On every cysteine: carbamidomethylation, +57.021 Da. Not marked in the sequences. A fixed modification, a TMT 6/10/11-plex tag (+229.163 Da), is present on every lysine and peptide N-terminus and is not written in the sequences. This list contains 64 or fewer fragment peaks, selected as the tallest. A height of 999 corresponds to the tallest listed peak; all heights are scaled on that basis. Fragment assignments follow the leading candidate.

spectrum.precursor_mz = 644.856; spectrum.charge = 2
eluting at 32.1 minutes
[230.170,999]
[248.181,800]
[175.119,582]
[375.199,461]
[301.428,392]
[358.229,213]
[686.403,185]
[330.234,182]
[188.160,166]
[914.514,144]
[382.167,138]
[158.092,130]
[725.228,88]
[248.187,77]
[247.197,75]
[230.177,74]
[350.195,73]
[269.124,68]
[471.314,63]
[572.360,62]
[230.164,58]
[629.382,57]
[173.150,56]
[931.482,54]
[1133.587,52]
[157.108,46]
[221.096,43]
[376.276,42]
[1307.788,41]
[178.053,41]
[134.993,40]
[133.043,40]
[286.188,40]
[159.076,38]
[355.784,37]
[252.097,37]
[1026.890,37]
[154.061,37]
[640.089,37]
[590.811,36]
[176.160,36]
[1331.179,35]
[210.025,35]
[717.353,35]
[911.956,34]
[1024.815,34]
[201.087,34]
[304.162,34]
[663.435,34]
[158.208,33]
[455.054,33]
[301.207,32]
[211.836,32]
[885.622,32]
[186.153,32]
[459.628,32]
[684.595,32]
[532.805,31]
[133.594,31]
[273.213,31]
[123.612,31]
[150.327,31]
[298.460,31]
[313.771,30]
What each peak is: 175.12 y1; 304.16 y2; 375.20 y3; 717.35 y7; 931.48 y9; 358.23 b1; 471.31 b2; 572.36 b3; 629.38 b4; 686.40 b5; 914.51 b7; 157.11 y1-H2O; 158.09 y1-NH3; 330.23 a1; 230.17 cleaved tag
ID: QLTGGLDAER
Confidence in the match: 99%
Calculated monoisotopic mass: 1287.6986 Da | Backbone bonds with an ion: 8 of 9 | Species: Mus musculus | Measured neutral mass: 1287.697 Da | Stretches of unproven order: L6-D7

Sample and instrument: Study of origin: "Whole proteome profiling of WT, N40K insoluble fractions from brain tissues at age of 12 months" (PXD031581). The sample originates from Mus musculus. Sample details: run type: fraction series; material: hippocampus; time: 12 months of age; extract: RIPA-insoluble fraction (8 M urea, 2% SDS); tmt mix: wild type and N40K transgenic; fraction: 34. Cleavage enzyme: trypsin. MS instrument: Q Exactive HF | fragmentation: HCD.